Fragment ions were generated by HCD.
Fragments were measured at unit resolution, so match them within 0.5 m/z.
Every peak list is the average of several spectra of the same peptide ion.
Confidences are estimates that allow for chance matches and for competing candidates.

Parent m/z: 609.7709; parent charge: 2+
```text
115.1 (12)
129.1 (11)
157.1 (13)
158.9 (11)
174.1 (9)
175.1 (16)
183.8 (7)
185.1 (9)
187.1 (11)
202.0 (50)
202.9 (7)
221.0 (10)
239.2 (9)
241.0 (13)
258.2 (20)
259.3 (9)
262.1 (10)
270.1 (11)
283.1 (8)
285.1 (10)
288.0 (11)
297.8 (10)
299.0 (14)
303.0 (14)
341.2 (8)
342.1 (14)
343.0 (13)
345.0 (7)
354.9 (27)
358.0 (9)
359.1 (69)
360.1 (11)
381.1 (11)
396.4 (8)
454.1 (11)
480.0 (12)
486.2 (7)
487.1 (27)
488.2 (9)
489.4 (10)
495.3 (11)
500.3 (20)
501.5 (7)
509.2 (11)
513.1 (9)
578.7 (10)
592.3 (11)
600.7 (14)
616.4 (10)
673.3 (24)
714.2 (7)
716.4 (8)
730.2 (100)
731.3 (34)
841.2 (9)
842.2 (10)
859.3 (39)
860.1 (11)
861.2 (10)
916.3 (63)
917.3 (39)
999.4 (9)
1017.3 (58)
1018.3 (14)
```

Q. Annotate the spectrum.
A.
| m/z | ion |
|---|---|
| 175.1 | y1 +R |
| 262.1 | y2 +S |
| 359.1 | y3 +P |
| 487.1 | y4 +Q |
| 673.3 | y6 +GE |
| 730.2 | y7 +G |
| 859.3 | y8 +E |
| 916.3 | y9 +G |
| 1017.3 | y10 +T |
| 509.2 | y10^2+ |
| 202.0 | b2 +SN |
| 303.0 | b3 +T |
| 360.1 | b4 +G |
| 157.1 | y1-18 |
| 341.2 | y3-18 |
| 285.1 | b3-18 |
| 714.2 | b8-18 |
| 842.2 | b9-18 |
| 174.1 | a2 |
| 342.1 | b4-18 or y3-17 |
| 600.7 | precursor-18^2+ |
| 488.2 | y4 iso1 |
| 731.3 | y7 iso1 |
| 860.1 | y8 iso1 |
| 917.3 | y9 iso1 |
| 1018.3 | y10 iso1 |

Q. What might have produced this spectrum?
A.
* SNTGEGGEQPSR, probability 0.99

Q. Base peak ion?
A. Ion y7 is the peak at m/z 730.2: the last 7 residues (GGEQPSR), charge 1+.

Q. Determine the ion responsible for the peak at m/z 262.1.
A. Identity of m/z 262.1: y2 - the last 2 residues (SR), charge 1+.

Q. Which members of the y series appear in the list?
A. y1, y2, y3, y4, y6, y7, y8, y9 and y10.